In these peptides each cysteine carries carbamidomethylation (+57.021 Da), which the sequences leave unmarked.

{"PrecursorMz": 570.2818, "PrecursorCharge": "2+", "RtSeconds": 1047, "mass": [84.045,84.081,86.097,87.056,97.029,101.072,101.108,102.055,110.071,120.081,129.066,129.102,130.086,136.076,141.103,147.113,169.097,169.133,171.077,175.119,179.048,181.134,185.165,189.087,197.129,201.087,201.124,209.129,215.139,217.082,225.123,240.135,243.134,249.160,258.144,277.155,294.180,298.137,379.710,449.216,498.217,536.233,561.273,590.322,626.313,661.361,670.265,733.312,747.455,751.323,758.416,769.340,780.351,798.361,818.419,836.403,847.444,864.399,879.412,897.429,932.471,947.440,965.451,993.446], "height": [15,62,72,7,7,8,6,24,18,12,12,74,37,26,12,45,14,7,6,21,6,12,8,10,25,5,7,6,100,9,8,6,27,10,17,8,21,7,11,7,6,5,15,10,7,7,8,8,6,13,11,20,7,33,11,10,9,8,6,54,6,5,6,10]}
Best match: EIVGDNTIEK, carrying a sodium ion in place of a proton (+21.982 Da) at an undetermined site
Conf.: good, 90%
Protein: Exported protein 2 (PF3D7_1471100, Q8IKC8)
Protein positions: 91-100
Protein's organism: Plasmodium falciparum
Peak assignments:
* 215.139 = a(2)
* 129.102 = y(1)-H2O
* 86.097 = imm L/I
* 84.081 = imm K-NH3
* 897.429 = y(8)
* 147.113 = y(1)
* 130.086 = y(1)-NH3
* 798.361 = y(7)
* 243.134 = b(2)
* 102.055 = a(1)
* 258.144 = y(2)-H2O
* 84.045 = imm E-H2O
* 561.273 = precursor-H2O^2+
* 751.323 = b(7)
* 993.446 = b(9)
* 225.123 = b(2)-H2O
* 864.399 = b(8)
* 733.312 = b(7)-H2O
* 449.216 = y(8)^2+
* 780.351 = y(7)-H2O
* 87.056 = imm N
* 965.451 = a(9)
* 879.412 = y(8)-H2O
* 101.108 = imm K
* 536.233 = b(5)

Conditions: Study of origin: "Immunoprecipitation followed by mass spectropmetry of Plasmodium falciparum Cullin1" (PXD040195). Source species: Plasmodium falciparum 3D7. Experimental condition: material: parasite lysate (asexual erythrocytic stages); genotype: GFP-expressing control; treatment: GFP-Trap immunoprecipitation; time: asynchronous culture; medium: RPMI 1640-albumax with human erythrocytes; extract: GFP-Trap eluate, in-gel tryptic digest. Proteolytic enzyme: trypsin. Instrument = Q Exactive HF; fragmentation = HCD.